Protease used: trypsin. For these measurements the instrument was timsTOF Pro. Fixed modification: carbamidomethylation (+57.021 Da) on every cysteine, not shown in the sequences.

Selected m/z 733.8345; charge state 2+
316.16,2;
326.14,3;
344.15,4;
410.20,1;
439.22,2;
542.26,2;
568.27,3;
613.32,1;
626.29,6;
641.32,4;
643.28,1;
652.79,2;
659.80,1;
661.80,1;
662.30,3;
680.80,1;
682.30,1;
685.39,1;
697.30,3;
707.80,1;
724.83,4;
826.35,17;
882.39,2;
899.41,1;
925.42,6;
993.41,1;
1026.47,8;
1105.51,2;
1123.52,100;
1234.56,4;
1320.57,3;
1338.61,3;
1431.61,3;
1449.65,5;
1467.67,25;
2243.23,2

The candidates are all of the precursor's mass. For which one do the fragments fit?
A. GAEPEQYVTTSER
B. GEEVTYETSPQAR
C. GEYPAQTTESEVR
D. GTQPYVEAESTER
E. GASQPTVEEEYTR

E (GASQPTVEEEYTR).

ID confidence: 99%
Ions assigned:
439.22,y3
568.27,y4
697.30,y5
826.35,y6
925.42,y7
1026.47,y8
1123.52,y9
626.29,y10^2
1338.61,y11
344.15,b4
542.26,b6
641.32,b7
899.41,b9
1105.51,y9-H2O
1234.56,y10-NH3
326.14,b4-H2O
882.39,b9-NH3
316.16,a4
724.83,precursor-H2O^2